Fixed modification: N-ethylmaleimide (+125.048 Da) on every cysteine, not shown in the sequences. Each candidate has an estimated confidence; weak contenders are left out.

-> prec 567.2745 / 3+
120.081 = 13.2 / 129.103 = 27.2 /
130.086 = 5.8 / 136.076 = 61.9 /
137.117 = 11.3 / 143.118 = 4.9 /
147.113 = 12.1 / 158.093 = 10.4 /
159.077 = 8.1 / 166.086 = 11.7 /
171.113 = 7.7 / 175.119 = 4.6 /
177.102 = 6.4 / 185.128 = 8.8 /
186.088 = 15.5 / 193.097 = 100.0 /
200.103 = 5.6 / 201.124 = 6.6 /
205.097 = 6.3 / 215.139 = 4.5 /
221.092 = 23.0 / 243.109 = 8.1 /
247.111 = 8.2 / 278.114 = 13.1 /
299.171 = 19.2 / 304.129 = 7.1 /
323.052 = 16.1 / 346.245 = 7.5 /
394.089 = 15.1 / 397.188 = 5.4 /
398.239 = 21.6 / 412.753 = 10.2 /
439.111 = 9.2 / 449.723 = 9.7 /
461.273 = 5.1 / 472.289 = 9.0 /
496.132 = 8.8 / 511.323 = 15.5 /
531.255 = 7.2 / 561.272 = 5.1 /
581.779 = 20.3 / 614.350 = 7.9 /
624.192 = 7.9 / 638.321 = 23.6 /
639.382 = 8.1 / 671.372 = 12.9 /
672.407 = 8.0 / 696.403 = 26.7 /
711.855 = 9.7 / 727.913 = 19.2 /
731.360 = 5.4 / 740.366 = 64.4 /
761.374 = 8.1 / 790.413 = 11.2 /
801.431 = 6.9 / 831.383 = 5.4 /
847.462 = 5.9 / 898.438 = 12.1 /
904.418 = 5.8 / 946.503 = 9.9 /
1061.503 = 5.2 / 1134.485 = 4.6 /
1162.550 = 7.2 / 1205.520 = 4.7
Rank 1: GYGFITYHNADDAKK [secure]
Modifications: none | Elemental formula: C77H110N20O24 | Calculated monoisotopic mass: 1698.8002 Da | Error: +0.9 ppm | Share of listed intensity explained: 57% | Cleavages seen: 10 of 14 | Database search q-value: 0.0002 | Protein match: Caper, isoform A (Caper, Q9VM49) | Position in protein: 377-391 | Taxon: Drosophila melanogaster | Measured neutral mass: 1698.802 Da | Residues whose order the peaks leave open: G1-Y2, N9-D11, A13-K14
Assigned peaks: 120.081 is Imm-F, 129.103 is y1-H2O, 130.086 is y1-NH3, 136.076 is Imm-Y, 147.113 is y1, 158.093 is internal NA-CO, 177.102 is internal GF-CO, 186.088 is internal NA, 193.097 is a2, 205.097 is internal GF, 215.139 is internal IT, 221.092 is b2, 278.114 is b3, 346.245 is y3, 449.723 is y8++, 461.273 is y4, 531.255 is y9++, 561.272 is parent-H2O+++, 581.779 is y10++, 638.321 is y11++, 711.855 is y12++, 731.360 is y13-H2O++, 740.366 is y13++, 761.374 is y7, 898.438 is y8, 1061.503 is y9, 1162.550 is y10

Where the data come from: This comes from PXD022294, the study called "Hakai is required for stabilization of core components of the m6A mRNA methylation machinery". This sample is of Drosophila melanogaster origin. Experimental condition: strain: S2R+; material: cells; silac mix: Hakai knockdown (heavy) vs lacZ control knockdown (light), forward. The protease here was trypsin. Measured on Q Exactive Plus (HCD).